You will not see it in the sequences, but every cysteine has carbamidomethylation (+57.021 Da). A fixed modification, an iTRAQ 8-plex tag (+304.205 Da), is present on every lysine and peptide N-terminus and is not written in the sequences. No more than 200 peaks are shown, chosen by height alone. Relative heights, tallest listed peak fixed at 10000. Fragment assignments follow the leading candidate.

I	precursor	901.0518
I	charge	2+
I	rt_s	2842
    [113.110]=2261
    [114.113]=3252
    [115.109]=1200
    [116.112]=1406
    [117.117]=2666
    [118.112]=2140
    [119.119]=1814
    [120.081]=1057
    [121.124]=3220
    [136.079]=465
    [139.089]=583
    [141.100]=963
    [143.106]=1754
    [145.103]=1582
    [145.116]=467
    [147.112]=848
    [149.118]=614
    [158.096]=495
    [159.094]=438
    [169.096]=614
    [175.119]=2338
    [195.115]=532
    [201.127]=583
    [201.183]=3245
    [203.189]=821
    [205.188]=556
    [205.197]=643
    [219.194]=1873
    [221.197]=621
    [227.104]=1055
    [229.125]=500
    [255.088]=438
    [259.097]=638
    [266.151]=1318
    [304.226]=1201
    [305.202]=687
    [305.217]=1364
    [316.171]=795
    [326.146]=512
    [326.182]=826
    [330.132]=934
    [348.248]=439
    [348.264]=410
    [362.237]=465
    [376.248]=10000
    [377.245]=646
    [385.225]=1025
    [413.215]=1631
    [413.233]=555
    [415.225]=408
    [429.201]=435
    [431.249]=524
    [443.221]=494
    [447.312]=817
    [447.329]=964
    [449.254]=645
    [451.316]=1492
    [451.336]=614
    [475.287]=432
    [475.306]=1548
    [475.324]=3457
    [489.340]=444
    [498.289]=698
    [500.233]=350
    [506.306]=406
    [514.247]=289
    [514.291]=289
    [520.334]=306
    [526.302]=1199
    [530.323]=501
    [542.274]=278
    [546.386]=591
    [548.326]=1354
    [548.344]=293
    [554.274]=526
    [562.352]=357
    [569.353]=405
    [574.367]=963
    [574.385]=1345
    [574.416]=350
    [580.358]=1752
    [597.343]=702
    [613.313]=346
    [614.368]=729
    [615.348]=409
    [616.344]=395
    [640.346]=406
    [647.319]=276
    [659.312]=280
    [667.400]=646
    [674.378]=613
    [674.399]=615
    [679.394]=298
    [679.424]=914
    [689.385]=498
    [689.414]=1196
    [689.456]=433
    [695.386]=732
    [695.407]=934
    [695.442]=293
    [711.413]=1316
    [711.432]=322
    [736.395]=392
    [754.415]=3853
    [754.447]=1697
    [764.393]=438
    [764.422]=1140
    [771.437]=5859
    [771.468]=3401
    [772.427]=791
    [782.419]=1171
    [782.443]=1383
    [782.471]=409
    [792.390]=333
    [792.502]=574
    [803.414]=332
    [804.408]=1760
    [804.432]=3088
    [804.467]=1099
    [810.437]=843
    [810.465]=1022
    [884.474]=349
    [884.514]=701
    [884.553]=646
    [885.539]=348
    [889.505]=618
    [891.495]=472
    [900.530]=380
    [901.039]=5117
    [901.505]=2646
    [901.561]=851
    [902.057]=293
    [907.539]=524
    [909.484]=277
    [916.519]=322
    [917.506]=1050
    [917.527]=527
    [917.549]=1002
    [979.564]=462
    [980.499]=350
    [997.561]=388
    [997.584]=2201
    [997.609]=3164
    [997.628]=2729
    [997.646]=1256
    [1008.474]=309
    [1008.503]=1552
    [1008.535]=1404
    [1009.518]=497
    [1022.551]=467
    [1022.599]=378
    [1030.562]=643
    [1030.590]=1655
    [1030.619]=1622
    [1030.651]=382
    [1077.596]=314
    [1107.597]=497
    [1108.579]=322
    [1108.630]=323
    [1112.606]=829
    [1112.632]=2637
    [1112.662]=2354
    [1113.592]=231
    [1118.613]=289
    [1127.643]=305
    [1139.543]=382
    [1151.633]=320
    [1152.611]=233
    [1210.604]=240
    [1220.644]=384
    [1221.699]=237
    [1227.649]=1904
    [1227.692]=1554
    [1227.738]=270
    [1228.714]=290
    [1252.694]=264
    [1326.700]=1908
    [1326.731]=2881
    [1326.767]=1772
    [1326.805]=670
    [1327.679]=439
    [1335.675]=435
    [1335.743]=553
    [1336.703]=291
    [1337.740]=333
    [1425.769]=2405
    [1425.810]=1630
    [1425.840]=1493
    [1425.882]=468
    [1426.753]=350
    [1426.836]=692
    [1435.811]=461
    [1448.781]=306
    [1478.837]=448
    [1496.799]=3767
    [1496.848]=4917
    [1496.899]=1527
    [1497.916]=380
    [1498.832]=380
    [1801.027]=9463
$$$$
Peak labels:
376.248	b1
771.437	y7
754.415	y7-NH3
475.324	b2
114.113	reporter
804.432	b5
1326.731	y12
997.628	y9
117.117	reporter
1112.632	y10
175.119	y1
113.110	reporter
118.112	reporter
119.119	reporter
1425.810	y13
1030.619	b7
1227.692	y11
116.112	reporter
574.385	b3
266.151	internal-PPA
115.109	reporter
526.302	internal-PPAFL
689.414	b4
447.329	a2
330.132	internal-VDD
597.343	internal-PPAFLA
884.553	y8
674.399	y6
546.386	a3
917.527	b6
429.201	internal-VVDD
506.306	y4
1127.643	b8
Candidates:
* AVVDDILPPAFLAR - 99%
Modified residues: only the fixed ones | Chemical formula: C77[13C]7H137N20[15N]O22 | Precursor error: +24.3 ppm | Share of listed intensity explained: 31% | Bonds covered: 10 of 13 | Precursor neutral mass: 1800.089 Da | Stretches of unproven order: P9-A10, F11-A13

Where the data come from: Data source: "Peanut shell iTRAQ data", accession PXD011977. Sample: Arachis hypogaea. The sample: run type: fraction series; material: shell; extract: high-pH reversed-phase peptide fraction; itraq channels: mixed treatment conditions. Digestion was done with trypsin. Data were collected on TripleTOF 5600.